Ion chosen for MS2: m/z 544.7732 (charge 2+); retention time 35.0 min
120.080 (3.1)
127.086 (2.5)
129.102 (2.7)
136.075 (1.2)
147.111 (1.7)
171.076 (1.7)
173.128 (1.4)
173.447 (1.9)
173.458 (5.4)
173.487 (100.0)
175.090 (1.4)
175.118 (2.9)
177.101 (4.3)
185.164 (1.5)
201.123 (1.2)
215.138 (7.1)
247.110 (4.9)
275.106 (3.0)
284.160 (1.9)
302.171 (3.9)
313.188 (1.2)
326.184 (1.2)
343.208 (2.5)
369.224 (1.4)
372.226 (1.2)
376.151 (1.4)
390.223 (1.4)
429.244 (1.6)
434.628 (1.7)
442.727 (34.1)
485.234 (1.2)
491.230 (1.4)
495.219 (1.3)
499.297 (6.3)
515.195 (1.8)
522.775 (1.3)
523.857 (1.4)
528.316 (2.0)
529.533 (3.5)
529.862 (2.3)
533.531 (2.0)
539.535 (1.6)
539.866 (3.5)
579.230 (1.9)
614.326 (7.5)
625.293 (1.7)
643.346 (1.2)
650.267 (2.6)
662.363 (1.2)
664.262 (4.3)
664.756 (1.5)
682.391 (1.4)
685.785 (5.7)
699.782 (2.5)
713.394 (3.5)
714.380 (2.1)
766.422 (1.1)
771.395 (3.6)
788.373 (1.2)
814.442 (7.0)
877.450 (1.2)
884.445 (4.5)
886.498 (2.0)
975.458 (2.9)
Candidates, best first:
  IC(+58.01)TVDGVPAR (confidence 90%)
Modified residues: carboxymethylation on C2
Formula: C45H77N13O16S
Mass error: -1.2 ppm
Matched intensity: 15%
Bonds covered: 7 of 9
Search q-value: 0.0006
Order taken from the database: G6-V7, P8-A9
Peak labels: 175.118 y1; 247.110 a2; 275.106 b2; 326.184 y3-NH3; 343.208 y3; 376.151 b3; 499.297 y5; 614.326 y6; 713.394 y7; 814.442 y8; 975.458 y9

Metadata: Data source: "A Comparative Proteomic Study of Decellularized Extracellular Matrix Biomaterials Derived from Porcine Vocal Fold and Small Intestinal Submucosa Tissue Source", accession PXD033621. Organism of origin: Sus scrofa. Vocal fold dECM made by NaCl lysis, nuclease and isopropanol washes, then cryomilling. Lysates run as a single stacking gel band, reduced with DTT, alkylated with iodoacetic acid, trypsin digested. Nano-LC C18 3 h gradient, Orbitrap Fusion, HCD top speed. Sample conditions: material: vocal fold; treatment: decellularized. The protease here was trypsin. Spectra from Orbitrap Fusion.